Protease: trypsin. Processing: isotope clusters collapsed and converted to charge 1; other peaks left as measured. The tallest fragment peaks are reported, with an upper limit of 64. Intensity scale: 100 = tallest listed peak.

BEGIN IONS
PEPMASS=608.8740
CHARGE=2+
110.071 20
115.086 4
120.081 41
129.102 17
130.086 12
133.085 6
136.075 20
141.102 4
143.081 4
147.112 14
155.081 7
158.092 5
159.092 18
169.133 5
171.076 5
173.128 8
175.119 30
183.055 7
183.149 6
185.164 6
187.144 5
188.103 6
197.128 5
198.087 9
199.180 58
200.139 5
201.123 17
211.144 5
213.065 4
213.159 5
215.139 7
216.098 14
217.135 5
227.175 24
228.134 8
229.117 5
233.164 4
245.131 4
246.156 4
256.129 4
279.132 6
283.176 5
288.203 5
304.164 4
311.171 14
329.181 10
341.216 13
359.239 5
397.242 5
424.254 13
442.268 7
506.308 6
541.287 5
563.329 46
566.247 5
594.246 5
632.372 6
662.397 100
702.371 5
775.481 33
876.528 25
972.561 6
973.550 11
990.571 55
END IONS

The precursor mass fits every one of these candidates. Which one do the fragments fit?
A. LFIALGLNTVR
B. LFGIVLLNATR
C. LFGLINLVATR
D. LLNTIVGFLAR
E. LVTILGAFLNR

Result: D, LLNTIVGFLAR.

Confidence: 0.99
Fragment assignments: 175.119 is y1 | 246.156 is y2 | 359.239 is y3 | 506.308 is y4 | 563.329 is y5 | 662.397 is y6 | 775.481 is y7 | 876.528 is y8 | 990.571 is y9 | 227.175 is b2 | 341.216 is b3 | 442.268 is b4 | 158.092 is y1-NH3 | 972.561 is y9-H2O | 973.550 is y9-NH3 | 424.254 is b4-H2O | 199.180 is a2 | 185.164 is IV-CO internal | 187.144 is TI-CO internal | 188.103 is NT-CO internal | 197.128 is TI-H2O internal | 198.087 is NT-H2O internal | 200.139 is LN-CO internal | 213.159 is IV internal | 215.139 is TI internal | 216.098 is NT internal | 228.134 is LN internal | 304.164 is VGF internal | 311.171 is LNT-H2O internal | 329.181 is LNT internal | 120.081 is Imm-F